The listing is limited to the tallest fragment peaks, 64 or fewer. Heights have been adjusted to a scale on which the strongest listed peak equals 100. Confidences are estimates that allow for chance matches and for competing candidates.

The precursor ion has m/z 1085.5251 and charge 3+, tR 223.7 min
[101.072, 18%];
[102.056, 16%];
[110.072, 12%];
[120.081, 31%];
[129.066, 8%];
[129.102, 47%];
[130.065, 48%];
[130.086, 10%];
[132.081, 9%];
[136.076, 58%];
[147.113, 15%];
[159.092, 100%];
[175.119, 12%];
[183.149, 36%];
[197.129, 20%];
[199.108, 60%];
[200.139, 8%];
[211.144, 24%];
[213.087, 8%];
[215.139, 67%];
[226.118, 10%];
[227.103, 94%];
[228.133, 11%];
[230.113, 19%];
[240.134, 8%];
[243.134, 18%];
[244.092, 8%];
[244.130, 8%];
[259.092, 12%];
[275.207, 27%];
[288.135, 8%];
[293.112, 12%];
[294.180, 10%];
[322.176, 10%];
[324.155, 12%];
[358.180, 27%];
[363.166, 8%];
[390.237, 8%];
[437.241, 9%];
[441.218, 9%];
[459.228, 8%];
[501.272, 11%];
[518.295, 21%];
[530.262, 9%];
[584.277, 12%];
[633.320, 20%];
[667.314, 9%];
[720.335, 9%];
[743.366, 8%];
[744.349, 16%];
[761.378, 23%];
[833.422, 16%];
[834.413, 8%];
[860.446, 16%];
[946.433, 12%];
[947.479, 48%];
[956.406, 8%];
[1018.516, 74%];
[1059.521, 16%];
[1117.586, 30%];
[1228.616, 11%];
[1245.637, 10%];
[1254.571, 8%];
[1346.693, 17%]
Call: ELPEPLM(ox)TFNLYEEWTQVASVQDQDKK - 0.99
Precursor mass error: +1.4 ppm; From protein: Rho GTPase-activating protein 17 (ARHGAP17, Q68EM7); Position in protein: 330-356; Taxon: Homo sapiens; Order not shown by the fragments: E1-L2, P3-W15
Annotation:
101.072 Imm-Q
102.056 a1
120.081 Imm-F
129.102 y1-H2O
130.086 y1-NH3
136.076 Imm-Y
147.113 y1
159.092 Imm-W
183.149 int(LP-CO)
199.108 int(PE-CO)
200.139 int(NL-CO)
211.144 int(LP)
215.139 a2
227.103 int(PE)
228.133 int(NL)
230.113 int(TQ)
243.134 b2
244.092 int(QD)
244.130 int(DK)
259.092 int(EE)
275.207 y2
288.135 int(WT)
293.112 int(YE)
322.176 b3-H2O
324.155 int(PEP)
358.180 int(PLM(ox))
363.166 int(TFN)
390.237 y3
437.241 int(LPEP)
459.228 int(PLM(ox)T)
501.272 y4-NH3
518.295 y4
584.277 int(PEPLM(ox))
633.320 y5
720.335 int(PLM(ox)TFN)
743.366 y6-H2O
744.349 y6-NH3
761.378 y6
860.446 y7
947.479 y8
1018.516 y9
1117.586 y10
1228.616 y11-NH3
1245.637 y11
1346.693 y12

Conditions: Origin (species): Homo sapiens. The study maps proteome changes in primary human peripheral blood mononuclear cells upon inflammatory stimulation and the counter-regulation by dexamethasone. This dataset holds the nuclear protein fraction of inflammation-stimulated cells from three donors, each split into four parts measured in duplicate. Recorded for this sample: material: peripheral blood mononuclear cells; treatment: inflammatory stimulation; extract: nuclear proteins; method: Q Exactive LC-MS/MS. Proteins were proteolysed with trypsin. Ion dissociation was performed by HCD.